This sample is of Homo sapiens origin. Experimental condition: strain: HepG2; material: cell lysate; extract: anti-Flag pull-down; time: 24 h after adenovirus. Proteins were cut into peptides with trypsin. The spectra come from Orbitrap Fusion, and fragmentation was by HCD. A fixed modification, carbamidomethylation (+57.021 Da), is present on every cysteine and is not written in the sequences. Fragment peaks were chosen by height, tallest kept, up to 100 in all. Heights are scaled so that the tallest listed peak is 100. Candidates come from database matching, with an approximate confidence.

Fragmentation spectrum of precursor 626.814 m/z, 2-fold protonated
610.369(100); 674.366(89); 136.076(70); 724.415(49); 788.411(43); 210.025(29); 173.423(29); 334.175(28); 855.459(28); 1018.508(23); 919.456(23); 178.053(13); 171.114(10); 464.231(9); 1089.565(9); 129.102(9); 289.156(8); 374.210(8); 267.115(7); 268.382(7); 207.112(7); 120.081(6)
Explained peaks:
mz,ion
464.23,y4
289.16,y5²⁺
674.37,y6
788.41,y7
919.46,y8
171.11,b2
334.18,b3
610.37,y6-CH4SO
724.42,y7-CH4SO
855.46,y8-CH4SO
136.08,imm Y
Top candidate: VAYMNPIAM[Oxidation]AR
Assignment confidence: almost certain, 99%
Competing matches: n/a
Modifications: oxidation on M9
Formula: C54H89N15O15S2
Backbone bonds with an ion: 6 of 10
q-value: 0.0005